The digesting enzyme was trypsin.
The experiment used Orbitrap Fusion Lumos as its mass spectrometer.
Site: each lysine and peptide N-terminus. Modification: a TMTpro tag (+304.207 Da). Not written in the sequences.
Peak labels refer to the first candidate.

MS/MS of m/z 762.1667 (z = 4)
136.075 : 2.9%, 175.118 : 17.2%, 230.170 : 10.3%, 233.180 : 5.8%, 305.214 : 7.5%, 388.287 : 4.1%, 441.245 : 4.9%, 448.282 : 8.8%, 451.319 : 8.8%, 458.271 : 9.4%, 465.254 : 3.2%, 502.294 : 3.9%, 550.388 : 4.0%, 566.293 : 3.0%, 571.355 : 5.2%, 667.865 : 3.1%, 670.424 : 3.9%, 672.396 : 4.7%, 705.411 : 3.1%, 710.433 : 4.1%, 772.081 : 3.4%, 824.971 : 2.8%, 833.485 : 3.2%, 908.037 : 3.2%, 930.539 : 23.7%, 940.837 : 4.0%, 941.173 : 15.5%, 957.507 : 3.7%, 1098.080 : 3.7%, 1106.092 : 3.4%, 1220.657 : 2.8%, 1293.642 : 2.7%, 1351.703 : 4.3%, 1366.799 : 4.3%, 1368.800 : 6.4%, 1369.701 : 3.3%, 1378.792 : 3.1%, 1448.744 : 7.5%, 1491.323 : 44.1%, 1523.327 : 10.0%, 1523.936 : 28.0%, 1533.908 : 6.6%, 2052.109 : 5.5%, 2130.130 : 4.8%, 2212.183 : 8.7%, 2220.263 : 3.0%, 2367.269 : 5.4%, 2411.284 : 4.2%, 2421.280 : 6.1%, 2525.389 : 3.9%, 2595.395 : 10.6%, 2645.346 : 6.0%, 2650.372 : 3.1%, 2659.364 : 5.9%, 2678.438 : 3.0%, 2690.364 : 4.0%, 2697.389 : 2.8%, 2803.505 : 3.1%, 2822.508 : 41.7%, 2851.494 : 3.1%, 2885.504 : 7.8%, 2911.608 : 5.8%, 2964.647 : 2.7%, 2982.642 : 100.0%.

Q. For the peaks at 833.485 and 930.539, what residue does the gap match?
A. The observed gap, 97.054, agrees with the residue mass of proline (P), 97.053.

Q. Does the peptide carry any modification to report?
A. Yes, the following: oxidation on M1.

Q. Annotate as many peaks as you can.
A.
m/z 175.118: y1
m/z 458.271: y4
m/z 571.355: y5
m/z 670.424: y6
m/z 833.485: y7
m/z 930.539: y8
m/z 710.433: y10^2
m/z 1533.908: y11
m/z 824.971: y12^2
m/z 1106.092: y17^2
m/z 2367.269: y19
m/z 566.293: b2
m/z 441.245: y4-17
m/z 502.294: b2-64
m/z 672.396: b4-64
m/z 1448.744: b11-64
m/z 2052.109: b14-64
m/z 1098.080: b15-18^2
m/z 2411.284: b17-64
m/z 1523.327: prec^2
m/z 136.075: imm. Y
m/z 305.214: tag ion

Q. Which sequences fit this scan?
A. M[Oxidation]NLGVGAYRDDNGKPYVLPSVR - 99%

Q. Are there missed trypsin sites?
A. 1 altogether: after R9.